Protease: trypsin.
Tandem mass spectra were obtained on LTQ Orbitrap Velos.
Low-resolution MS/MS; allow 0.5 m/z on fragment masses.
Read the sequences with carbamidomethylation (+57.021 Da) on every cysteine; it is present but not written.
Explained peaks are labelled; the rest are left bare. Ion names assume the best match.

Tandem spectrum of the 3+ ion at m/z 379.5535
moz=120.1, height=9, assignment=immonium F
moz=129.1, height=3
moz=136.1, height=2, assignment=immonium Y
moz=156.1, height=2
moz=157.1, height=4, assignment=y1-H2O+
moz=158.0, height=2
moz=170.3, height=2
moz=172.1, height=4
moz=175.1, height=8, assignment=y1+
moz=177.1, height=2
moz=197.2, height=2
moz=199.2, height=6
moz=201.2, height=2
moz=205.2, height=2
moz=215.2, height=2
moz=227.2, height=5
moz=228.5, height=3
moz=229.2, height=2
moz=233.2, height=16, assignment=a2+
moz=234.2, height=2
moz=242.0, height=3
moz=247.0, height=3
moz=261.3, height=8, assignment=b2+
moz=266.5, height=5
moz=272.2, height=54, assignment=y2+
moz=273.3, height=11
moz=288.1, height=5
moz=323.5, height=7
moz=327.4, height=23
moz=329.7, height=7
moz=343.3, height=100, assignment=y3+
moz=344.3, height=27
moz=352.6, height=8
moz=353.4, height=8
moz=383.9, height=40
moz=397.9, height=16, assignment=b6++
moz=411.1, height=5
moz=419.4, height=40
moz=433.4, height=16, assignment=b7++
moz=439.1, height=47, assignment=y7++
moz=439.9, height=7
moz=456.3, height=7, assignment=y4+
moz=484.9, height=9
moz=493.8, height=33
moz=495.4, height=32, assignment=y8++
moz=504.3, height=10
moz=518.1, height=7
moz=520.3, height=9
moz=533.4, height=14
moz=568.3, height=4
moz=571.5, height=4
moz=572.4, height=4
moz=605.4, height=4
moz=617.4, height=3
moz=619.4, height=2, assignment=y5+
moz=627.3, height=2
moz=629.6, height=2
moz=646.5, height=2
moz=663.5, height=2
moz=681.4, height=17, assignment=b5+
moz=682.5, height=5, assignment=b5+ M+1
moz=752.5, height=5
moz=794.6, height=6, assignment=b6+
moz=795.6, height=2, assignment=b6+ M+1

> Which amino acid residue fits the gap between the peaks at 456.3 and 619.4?
The residue mass of tyrosine (Y) is 163.1, which matches the gap of 163.1.

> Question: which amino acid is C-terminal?
R (arginine).

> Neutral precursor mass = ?
With 1.00728 as the proton mass, (m/z − 1.00728) × 3 = 1135.639 Da.

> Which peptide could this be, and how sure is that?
{"FLKEYLAPR": 0.99}

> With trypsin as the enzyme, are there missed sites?
Yes, 1: after K3.